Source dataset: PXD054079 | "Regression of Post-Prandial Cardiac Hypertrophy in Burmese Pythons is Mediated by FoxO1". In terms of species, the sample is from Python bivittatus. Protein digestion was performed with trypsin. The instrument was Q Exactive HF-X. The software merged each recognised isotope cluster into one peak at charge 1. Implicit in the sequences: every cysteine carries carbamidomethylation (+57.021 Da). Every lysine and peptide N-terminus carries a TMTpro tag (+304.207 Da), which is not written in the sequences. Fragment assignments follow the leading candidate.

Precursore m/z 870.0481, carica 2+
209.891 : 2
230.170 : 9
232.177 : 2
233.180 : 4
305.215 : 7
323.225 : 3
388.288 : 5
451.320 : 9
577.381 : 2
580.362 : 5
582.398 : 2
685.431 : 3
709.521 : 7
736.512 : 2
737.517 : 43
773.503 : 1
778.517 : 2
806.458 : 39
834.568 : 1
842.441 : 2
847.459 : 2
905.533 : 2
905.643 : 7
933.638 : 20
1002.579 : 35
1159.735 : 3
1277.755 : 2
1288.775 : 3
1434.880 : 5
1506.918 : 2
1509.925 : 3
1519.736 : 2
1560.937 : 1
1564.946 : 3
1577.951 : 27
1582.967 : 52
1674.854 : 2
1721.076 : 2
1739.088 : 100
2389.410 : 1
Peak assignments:
451.32,y(1)
580.36,y(2)
806.46,y(4)
905.53,y(5)
1002.58,y(6)
737.52,b(1)
834.57,b(2)
933.64,b(3)
1159.74,b(5)
1288.78,b(6)
709.52,a(1)
905.64,a(3)
1739.09,precursor
305.22,tag ion
Peptide: KPVPEEK
Est. probability: 95%
Modifications: only the fixed ones
Molecular formula: C61[13C]21H138N12[15N]6O21
Precursor mass error: +0.3 ppm
Bonds covered: 5 of 6
Measured neutral mass: 1738.082 Da